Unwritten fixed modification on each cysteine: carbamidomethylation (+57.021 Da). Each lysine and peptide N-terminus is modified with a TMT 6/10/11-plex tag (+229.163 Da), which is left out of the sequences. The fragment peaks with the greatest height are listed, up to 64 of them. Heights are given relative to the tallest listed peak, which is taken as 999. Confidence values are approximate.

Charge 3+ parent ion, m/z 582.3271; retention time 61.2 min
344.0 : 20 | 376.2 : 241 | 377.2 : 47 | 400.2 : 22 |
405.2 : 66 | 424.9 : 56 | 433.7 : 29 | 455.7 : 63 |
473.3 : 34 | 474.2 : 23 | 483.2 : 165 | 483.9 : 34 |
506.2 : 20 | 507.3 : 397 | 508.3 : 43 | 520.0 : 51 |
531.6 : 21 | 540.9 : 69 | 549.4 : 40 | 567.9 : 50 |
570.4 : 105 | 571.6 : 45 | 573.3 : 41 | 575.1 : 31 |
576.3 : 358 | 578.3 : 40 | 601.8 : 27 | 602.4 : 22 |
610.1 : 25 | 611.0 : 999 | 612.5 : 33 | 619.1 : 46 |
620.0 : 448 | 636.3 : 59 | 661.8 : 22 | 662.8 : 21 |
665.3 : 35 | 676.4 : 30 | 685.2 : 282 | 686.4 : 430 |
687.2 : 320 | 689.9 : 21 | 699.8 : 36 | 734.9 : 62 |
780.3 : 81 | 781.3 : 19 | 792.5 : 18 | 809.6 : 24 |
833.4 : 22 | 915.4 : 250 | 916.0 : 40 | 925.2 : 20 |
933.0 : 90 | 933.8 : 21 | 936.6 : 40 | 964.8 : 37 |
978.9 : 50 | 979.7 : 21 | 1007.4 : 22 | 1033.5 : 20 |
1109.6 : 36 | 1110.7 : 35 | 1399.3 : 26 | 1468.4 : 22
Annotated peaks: 611.0 -> b11-H2O²⁺ | 620.0 -> b11²⁺ | 507.3 -> y2 | 576.3 -> precursor-H2O³⁺ | 685.2 -> b12²⁺ | 376.2 -> y1 | 483.2 -> b8²⁺ | 780.3 -> y5 | 540.9 -> b9²⁺ | 405.2 -> b6²⁺ | 567.9 -> y9²⁺ | 377.2 -> y1 13C | 508.3 -> y2 13C | 936.6 -> y7 | 578.3 -> y3 | 665.3 -> y4 | 433.7 -> b7²⁺ | 809.6 -> b6 | 400.2 -> b2 | 781.3 -> y5 13C
Match: VAPNPTGVDSAMK
Estimated probability: 99%
Next best: nothing close
Modifications: only the fixed ones
Theoretical neutral mass: 1743.9595 Da
Mass error: -0.0 ppm
Explained intensity: 58%
Backbone bonds with an ion: 9 of 12
Protein match: Epidermal growth factor-like protein 7 (EGFL7, Q9UHF1)
Measured neutral mass: 1743.959 Da
Residues the ladder does not order: V1-A2, P3-N4, P5-T6

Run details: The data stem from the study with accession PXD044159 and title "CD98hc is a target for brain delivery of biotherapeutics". Organism of origin: Homo sapiens. Protein digestion was performed with trypsin. Recorded with CID fragmentation (instrument: Orbitrap Fusion). Fragment masses are of low resolution, good to about 0.5 m/z.